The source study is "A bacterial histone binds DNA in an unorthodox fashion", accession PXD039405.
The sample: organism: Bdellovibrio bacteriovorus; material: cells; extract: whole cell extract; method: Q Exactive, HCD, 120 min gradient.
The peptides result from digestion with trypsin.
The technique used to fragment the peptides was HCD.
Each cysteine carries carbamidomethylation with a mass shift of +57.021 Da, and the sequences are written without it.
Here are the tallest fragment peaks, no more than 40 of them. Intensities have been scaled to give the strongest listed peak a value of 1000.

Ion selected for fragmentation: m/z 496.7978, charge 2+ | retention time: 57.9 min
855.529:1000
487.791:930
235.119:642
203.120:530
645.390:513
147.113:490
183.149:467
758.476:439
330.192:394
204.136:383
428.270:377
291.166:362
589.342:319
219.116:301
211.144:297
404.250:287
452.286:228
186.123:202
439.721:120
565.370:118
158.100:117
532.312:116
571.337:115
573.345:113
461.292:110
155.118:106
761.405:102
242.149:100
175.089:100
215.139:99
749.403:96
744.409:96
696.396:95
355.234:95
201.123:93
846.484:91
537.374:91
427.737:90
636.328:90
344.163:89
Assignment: HPLLQLSGK
Probability: 0.99
PTMs: none | Formula: C45H77N13O12 | Monoisotopic mass: 991.5815 Da | Precursor error: -0.4 ppm | Source protein: Endonuclease MutS2 (mutS2, A0A150WF87) | Precursor neutral mass: 991.581 Da
Peak assignments: 147.11 is y1, 183.15 is int PL-CO, 186.12 is y2-H2O, 201.12 is int LS, 204.14 is y2, 211.14 is int PL, 235.12 is b2, 242.15 is int LQ, 291.17 is y3, 330.19 is b3-H2O, 355.23 is int LLQ, 404.25 is y4, 428.27 is y8 2+, 452.29 is int PLLQ, 461.29 is b4, 487.79 is prec-H2O 2+, 532.31 is y5, 565.37 is int PLLQL, 571.34 is b5-H2O, 589.34 is b5, 645.39 is y6, 758.48 is y7, 846.48 is b8, 855.53 is y8